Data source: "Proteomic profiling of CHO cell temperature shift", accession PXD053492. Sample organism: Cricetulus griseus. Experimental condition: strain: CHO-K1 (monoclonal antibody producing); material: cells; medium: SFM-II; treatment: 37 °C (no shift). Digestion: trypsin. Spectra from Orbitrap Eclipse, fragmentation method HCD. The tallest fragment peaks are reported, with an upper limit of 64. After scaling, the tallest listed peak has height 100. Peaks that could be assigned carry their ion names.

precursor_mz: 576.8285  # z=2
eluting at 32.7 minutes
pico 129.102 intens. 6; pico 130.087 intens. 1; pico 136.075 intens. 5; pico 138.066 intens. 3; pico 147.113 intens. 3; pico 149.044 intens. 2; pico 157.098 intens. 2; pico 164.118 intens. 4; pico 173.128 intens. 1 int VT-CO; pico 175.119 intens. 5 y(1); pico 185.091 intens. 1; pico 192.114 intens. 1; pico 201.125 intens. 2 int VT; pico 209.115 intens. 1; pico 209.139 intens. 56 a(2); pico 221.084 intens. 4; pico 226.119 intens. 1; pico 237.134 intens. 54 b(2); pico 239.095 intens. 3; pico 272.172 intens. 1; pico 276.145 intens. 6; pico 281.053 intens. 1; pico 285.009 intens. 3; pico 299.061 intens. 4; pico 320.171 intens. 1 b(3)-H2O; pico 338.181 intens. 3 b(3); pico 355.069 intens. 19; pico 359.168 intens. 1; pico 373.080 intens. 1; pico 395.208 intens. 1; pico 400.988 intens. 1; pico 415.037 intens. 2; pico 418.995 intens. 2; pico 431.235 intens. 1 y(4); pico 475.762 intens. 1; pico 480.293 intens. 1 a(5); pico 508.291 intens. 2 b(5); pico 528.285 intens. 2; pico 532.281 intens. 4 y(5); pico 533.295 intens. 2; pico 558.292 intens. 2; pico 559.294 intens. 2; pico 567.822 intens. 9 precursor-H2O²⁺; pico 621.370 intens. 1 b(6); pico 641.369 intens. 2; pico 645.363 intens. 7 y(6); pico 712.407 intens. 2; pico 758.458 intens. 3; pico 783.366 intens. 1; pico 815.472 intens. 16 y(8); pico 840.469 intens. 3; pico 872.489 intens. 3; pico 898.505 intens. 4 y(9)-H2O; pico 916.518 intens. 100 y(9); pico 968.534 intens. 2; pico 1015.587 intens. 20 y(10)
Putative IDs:
#1 HVTGIITQGAR - 0.99
Theoretical neutral mass: 1151.6411 Da | Mass error: +1.2 ppm | Measured neutral mass: 1151.642 Da | Residues whose order the peaks leave open: G4-I5, Q8-A10